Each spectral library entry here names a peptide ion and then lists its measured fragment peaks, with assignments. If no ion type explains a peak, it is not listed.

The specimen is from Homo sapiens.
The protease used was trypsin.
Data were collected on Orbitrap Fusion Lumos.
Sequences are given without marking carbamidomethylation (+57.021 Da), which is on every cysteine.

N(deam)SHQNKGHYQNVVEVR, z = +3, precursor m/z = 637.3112
(110.072) 76 [H immonium]
(136.076) 30 [Y immonium]
(175.119) 34 [y1]
(274.188) 100 [y2]
(340.126) 13 [b3]
(403.232) 14 [y3]
(452.709) 17 [b8^2]
(468.189) 14 [b4]
(502.297) 39 [y4]
(534.240) 13 [b9^2]
(569.961) 25 [y14^3]
(570.293) 38 [y14^3 M+1]
(572.299) 15 [y9^2]
(598.275) 14 [b10^2]
(598.973) 23 [y15^3]
(599.305) 35 [y15^3 M+1]
(600.815) 14 [y10^2]
(631.317) 14 [parent-H2O^3]
(631.640) 51 [parent-NH3^3]
(631.970) 74 [parent-NH3^3 M+1]
(664.857) 25 [y11^2]
(715.411) 69 [y6]
(721.883) 15 [y12^2]
(777.400) 27 [y13-NH3^2]
(785.909) 18 [y13^2]
(818.886) 15 [b14^2]
(843.472) 56 [y7]
(854.439) 13 [y14^2]
(1006.531) 52 [y8]
Conf.: 0.95

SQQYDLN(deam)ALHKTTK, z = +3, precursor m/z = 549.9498
(101.071) 22 [Q immonium]
(110.072) 24 [H immonium]
(129.102) 31 [y1-H2O]
(130.087) 10 [y1-NH3]
(136.076) 27 [Y immonium]
(147.113) 20 [y1]
(188.103) 8 [a2]
(198.087) 8 [b2-H2O]
(199.071) 19 [b2-NH3]
(201.124) 16 [internal-DL-CO]
(216.098) 100 [b2]
(229.118) 7 [internal-DL]
(248.160) 14 [y2]
(251.150) 17 [internal-LH]
(264.134) 19 [internal-QY-CO]
(266.161) 15 [internal-HK]
(279.098) 21 [internal-YD]
(292.129) 9 [internal-QY]
(307.685) 8 [y5^2]
(327.130) 11 [b3-NH3]
(344.156) 16 [b3]
(349.208) 22 [y3]
(364.229) 7 [y6^2]
(399.746) 26 [y7^2]
(407.156) 13 [internal-QYD]
(437.217) 8 [internal-N(deam)ALH]
(448.254) 9 [y8-H2O^2]
(457.260) 37 [y8^2]
(477.304) 25 [y4]
(504.795) 12 [y9-H2O^2]
(513.801) 40 [y9^2]
(571.314) 25 [y10^2]
(614.362) 32 [y5]
(643.839) 10 [y11-H2O^2]
(652.846) 32 [y11^2]
(707.870) 33 [y12-H2O^2]
(708.366) 72 [y12-NH3^2]
(716.876) 16 [y12^2]
(727.447) 25 [y6]
(772.394) 13 [y13-NH3^2]
(798.484) 32 [y7]
(895.500) 8 [y8-H2O]
(913.511) 71 [y8]
(1026.596) 16 [y9]
(1141.622) 21 [y10]
Conf.: 0.99

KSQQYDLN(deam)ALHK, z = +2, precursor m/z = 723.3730
(101.071) 8 [Q immonium]
(101.107) 9 [a1]
(110.071) 100 [H immonium]
(129.102) 62 [y1-H2O]
(130.087) 8 [y1-NH3]
(136.075) 12 [Y immonium]
(147.113) 20 [y1]
(198.123) 6 [b2-H2O]
(216.098) 15 [internal-SQ]
(216.133) 10 [b2]
(251.150) 8 [internal-LH]
(266.161) 48 [y2-H2O]
(284.172) 84 [y2]
(327.167) 5 [b3-NH3]
(344.195) 8 [b3]
(397.258) 13 [y3]
(420.187) 5 [internal-QQY]
(455.222) 10 [b4-NH3]
(468.293) 26 [y4]
(525.249) 6 [b9^2]
(583.326) 9 [y5]
(635.315) 7 [b5]
(650.320) 15 [b11^2]
(659.326) 27 [y11^2]
(696.408) 27 [y6]
(714.368) 34 [parent-H2O^2]
(750.342) 22 [b6]
(793.420) 5 [y7-H2O]
(811.433) 32 [y7]
(863.427) 6 [b7]
(956.475) 7 [y8-H2O]
(974.499) 29 [y8]
(978.452) 17 [b8]
(1032.471) 5 [b9-NH3]
(1049.493) 19 [b9]
(1084.533) 10 [y9-H2O]
(1085.532) 15 [y9-NH3]
(1102.560) 12 [y9]
(1134.573) 8 [a10]
(1144.568) 10 [b10-H2O]
(1162.576) 51 [b10]
(1299.634) 13 [b11]
(1317.648) 35 [y11]
Conf.: 0.99